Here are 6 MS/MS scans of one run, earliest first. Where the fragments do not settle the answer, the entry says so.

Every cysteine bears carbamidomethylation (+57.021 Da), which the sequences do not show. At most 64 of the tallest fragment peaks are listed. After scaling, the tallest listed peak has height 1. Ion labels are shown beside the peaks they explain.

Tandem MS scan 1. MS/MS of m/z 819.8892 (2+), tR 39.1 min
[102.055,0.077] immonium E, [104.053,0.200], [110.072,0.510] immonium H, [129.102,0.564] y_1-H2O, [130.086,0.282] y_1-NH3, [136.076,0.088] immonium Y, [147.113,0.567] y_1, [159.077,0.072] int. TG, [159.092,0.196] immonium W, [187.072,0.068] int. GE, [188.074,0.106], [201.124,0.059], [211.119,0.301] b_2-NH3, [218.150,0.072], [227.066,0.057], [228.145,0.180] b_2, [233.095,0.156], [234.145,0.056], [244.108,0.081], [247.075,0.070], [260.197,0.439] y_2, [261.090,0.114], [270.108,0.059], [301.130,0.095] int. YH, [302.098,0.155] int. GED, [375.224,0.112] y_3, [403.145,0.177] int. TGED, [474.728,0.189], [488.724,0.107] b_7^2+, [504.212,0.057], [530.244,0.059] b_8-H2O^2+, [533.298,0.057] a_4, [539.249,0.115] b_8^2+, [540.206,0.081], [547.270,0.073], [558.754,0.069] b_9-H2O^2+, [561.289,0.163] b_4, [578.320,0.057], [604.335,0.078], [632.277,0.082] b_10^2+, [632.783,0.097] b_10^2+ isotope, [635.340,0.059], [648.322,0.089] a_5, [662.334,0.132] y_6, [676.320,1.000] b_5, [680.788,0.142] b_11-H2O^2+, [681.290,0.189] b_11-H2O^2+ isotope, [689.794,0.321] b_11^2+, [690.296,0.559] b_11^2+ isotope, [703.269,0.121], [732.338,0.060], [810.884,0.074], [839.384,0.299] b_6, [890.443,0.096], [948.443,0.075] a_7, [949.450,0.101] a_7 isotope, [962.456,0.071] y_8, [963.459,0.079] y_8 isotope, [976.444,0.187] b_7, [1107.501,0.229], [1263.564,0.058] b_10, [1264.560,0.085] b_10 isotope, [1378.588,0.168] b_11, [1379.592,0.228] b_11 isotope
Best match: ARWFDYHTGEDIK at M+1
Probability: 99%
Runners-up: none
Modifications: none | Formula: C75H104N20O22 | Calculated mass: 1636.7634 Da | Cleavages seen: 9 of 12

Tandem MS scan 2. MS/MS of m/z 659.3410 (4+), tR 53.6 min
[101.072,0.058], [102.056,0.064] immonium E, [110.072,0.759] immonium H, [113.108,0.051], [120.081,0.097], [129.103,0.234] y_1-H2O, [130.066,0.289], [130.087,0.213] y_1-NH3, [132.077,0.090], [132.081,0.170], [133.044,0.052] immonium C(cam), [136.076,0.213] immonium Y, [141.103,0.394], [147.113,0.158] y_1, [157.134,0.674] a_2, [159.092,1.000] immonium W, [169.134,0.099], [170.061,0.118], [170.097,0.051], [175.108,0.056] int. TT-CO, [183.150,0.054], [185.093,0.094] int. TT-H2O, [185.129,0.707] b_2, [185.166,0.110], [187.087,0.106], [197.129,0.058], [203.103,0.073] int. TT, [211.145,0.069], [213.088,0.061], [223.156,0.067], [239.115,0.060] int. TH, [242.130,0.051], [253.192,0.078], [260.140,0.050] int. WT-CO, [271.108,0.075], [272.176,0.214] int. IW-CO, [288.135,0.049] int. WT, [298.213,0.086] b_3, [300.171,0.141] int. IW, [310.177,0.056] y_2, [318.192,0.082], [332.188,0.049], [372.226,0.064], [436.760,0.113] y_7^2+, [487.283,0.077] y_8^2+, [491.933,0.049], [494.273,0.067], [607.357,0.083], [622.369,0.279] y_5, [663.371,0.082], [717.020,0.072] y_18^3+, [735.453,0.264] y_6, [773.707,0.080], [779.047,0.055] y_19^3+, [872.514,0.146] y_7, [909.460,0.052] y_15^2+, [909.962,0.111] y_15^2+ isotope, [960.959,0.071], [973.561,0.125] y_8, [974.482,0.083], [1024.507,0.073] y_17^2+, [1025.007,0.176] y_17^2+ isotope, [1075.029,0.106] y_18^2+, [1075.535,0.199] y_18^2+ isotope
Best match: IAIWTTECENRDAVTHIGRVYK at M+2
Probability: 99%
Runners-up: none
Modifications: only the fixed ones | Formula: C115H182N34O35S | Calculated mass: 2631.3228 Da | Cleavages seen: 11 of 21

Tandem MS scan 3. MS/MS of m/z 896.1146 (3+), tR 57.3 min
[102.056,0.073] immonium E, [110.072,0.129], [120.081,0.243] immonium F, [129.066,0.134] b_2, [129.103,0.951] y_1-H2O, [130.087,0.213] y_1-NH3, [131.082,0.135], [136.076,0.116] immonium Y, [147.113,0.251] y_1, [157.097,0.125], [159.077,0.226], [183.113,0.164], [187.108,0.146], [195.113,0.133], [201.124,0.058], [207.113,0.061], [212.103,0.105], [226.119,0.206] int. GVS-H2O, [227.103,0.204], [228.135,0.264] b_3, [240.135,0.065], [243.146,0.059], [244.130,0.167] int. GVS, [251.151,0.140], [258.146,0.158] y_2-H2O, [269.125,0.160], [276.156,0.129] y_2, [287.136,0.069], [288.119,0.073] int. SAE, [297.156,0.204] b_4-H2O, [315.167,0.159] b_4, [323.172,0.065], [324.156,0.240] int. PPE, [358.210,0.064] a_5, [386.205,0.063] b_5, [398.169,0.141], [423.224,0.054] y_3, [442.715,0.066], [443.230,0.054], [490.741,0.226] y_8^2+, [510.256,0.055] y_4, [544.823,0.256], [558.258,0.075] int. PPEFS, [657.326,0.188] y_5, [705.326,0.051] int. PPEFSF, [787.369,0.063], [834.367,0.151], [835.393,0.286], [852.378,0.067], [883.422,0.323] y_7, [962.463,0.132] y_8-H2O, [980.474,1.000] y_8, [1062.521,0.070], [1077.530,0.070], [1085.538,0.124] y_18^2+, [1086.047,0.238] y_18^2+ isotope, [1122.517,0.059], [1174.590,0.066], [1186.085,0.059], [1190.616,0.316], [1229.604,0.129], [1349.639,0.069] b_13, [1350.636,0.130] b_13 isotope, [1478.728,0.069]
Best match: AGVSAEPTTRTYDLNKPPEFSFEK at M+2
Probability: 70%
Runners-up: AGVSAEPTTRTYDLN[+0.9840]KPPEFSFEK at M+1 25%
Either deamidation, or the instrument picked a heavier isotope.

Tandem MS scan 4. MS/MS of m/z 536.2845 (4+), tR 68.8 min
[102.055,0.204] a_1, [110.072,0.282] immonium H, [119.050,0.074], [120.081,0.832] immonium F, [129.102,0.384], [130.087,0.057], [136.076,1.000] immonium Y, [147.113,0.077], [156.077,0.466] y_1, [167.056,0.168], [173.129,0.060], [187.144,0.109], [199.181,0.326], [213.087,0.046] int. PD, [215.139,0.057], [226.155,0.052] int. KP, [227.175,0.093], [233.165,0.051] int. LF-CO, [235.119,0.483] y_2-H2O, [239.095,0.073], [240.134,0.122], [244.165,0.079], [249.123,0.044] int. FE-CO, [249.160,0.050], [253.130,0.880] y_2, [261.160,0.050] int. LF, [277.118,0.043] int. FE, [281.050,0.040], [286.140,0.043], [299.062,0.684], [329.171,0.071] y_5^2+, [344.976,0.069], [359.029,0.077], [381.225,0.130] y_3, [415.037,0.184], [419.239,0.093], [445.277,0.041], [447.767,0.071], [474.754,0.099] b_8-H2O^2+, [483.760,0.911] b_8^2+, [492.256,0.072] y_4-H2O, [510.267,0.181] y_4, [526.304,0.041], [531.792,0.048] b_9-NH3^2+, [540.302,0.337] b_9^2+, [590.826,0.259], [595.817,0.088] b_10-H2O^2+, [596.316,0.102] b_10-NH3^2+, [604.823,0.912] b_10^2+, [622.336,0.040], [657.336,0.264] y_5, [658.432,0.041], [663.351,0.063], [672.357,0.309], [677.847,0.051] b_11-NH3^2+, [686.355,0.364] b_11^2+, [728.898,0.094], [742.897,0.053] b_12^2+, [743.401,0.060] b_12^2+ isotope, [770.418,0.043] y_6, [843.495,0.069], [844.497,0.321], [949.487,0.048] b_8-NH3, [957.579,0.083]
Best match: EQRLRAPDLEYLFEKPH at M+1
Probability: 99%
Runners-up: none
Modifications: none | Formula: C97H149N27O28 | Calculated mass: 2140.1065 Da | Cleavages seen: 9 of 16

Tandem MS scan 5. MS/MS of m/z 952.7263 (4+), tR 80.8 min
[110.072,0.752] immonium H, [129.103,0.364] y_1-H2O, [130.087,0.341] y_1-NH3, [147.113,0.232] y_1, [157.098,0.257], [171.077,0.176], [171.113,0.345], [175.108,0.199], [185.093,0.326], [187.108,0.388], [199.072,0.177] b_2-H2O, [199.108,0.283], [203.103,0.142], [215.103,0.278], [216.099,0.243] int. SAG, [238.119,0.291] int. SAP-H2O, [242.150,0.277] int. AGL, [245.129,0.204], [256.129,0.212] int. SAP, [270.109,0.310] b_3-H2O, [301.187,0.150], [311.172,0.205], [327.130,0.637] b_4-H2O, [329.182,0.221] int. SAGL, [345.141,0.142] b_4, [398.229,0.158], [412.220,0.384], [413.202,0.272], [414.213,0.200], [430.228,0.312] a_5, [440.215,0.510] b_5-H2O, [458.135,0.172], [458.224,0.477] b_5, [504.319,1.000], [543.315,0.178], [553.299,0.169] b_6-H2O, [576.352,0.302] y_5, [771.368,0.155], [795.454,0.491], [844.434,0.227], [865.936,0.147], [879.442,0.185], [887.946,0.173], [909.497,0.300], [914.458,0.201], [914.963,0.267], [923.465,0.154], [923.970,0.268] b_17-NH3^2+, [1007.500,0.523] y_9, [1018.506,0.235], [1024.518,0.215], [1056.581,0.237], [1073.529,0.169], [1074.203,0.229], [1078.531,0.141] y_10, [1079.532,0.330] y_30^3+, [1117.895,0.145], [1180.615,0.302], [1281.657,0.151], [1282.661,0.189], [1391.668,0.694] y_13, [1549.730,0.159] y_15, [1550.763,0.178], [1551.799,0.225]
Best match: ESAGLIPSPELQEWRVASVAHSAPSEAPSCSPFGKK at M+1
Probability: 90%
Runners-up: none
Modifications: only the fixed ones | Formula: C167H260N46O54S | Calculated mass: 3805.8734 Da | Cleavages seen: 9 of 35

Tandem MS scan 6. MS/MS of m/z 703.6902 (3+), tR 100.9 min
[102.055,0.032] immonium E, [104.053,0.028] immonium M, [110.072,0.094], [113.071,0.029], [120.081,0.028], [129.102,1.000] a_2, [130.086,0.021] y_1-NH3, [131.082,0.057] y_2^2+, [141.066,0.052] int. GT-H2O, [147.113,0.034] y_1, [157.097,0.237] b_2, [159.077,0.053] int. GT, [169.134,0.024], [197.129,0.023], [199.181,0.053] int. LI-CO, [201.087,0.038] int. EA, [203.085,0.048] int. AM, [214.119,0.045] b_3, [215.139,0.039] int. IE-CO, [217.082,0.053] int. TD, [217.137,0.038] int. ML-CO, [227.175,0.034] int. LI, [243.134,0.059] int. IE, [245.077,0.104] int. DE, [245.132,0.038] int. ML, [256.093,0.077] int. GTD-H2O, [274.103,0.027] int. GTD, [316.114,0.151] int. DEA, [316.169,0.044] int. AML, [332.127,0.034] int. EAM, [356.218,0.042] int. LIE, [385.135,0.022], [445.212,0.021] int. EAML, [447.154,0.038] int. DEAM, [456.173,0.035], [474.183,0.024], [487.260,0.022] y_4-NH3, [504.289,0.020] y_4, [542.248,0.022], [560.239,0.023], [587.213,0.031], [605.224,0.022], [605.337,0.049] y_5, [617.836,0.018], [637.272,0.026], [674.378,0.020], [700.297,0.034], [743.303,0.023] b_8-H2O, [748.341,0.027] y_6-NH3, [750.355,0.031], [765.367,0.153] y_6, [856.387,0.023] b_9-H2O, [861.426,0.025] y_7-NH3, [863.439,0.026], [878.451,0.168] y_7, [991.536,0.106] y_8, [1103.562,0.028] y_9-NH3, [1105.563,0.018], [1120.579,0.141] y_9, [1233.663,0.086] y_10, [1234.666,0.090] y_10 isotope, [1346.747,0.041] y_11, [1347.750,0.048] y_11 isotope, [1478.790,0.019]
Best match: GVGTDEAMLIEILCTRSNK at M+2
Probability: 99%
Runners-up: none
Modifications: only the fixed ones | Formula: C87H151N25O31S2 | Calculated mass: 2106.0449 Da | Cleavages seen: 12 of 18

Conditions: The sample was prepared from Mus musculus. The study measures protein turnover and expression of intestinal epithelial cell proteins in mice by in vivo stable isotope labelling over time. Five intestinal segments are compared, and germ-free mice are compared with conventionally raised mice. Experimental condition: fraction: SAX fraction pH 3. The proteins underwent trypsin digestion. The fragments were produced by HCD.